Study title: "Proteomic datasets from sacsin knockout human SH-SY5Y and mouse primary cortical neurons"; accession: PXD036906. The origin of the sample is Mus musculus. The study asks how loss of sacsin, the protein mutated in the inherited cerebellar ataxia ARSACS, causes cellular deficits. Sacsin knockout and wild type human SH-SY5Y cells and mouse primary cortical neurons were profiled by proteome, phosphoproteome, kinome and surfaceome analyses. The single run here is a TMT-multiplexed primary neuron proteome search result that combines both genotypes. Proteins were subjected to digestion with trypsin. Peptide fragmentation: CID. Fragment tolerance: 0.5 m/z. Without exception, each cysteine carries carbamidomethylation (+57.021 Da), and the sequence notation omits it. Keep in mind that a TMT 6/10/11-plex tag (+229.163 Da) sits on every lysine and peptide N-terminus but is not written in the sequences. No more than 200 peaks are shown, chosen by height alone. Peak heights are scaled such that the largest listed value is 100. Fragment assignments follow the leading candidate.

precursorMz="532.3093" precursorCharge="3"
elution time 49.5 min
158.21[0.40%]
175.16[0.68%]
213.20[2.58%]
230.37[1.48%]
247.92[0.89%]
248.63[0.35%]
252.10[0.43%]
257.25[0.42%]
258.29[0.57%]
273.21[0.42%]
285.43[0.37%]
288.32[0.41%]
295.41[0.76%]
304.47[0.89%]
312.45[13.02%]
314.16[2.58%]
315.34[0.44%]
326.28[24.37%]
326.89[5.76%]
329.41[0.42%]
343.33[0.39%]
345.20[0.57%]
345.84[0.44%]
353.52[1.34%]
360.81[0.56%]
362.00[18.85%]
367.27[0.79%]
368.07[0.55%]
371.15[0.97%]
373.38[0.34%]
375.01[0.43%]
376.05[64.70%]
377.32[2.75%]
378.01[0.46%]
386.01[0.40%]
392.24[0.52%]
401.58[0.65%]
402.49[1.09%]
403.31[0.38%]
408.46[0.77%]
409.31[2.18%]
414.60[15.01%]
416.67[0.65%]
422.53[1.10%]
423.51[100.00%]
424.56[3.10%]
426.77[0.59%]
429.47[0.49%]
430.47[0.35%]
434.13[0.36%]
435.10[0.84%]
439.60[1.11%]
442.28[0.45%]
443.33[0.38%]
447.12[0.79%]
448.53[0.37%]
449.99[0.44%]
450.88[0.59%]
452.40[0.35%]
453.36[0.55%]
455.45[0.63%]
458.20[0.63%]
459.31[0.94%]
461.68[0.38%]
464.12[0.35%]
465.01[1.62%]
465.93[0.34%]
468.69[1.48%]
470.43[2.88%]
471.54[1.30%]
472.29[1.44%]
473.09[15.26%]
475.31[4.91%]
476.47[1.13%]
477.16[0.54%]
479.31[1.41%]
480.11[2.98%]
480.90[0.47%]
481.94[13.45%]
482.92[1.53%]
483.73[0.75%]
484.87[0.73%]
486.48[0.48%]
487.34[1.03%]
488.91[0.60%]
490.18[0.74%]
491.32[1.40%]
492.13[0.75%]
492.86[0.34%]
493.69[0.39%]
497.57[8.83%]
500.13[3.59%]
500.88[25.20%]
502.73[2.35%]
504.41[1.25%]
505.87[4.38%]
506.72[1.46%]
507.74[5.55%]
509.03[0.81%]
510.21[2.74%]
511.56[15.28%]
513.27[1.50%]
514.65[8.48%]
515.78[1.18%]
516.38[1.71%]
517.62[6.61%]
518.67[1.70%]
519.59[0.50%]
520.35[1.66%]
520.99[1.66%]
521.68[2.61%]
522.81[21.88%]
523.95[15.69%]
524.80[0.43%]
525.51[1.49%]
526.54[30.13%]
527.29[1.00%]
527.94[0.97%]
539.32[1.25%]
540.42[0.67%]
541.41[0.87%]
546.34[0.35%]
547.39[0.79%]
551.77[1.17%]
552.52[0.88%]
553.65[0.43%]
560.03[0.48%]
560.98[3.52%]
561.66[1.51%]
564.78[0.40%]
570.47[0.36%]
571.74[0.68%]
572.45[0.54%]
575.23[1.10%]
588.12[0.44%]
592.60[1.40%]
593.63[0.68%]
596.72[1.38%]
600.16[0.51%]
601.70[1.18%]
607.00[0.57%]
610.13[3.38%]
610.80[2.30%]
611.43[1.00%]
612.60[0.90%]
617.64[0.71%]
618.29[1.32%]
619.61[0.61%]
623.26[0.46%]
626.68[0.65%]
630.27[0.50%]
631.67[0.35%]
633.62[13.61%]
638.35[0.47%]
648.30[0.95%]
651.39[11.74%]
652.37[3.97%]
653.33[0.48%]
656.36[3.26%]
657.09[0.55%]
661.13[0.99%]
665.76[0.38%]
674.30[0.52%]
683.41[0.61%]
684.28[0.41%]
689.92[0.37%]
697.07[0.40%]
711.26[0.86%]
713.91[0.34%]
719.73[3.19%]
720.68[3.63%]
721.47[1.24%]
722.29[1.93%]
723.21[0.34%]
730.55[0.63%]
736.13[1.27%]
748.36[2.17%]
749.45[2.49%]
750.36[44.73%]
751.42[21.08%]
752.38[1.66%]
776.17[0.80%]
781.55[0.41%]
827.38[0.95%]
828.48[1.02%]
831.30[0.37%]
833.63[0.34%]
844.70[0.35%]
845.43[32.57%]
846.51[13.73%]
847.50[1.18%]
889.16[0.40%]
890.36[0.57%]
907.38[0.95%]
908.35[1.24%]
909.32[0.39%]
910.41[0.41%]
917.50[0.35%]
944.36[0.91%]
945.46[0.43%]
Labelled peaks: 376.05: y1 +K | 475.31: y2 +V | 633.62: y4 +TG | 748.36: y5 +D | 845.43: y6 +P | 423.51: y6^2+ | 651.39: b3 +HFH | 326.28: b3^2+ | 750.36: b4 +V | 481.94: b6^2+ +PD | 560.98: b8^2+ +TG | 473.09: y7^2+ or b6-H2O^2+ | 526.54: prec-H2O^3+ | 476.47: y2 M+1 | 652.37: b3 M+1 | 751.42: b4 M+1 | 846.51: y6 M+1
Assignment: HFHVPDTGVK (0.95)
PTMs: only the fixed ones
Molecular formula: C68[13C]8H117N17[15N]2O18
Calculated mass: 1593.9033 Da
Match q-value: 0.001
Protein's organism: Mus musculus
Neutral mass: 1593.906 Da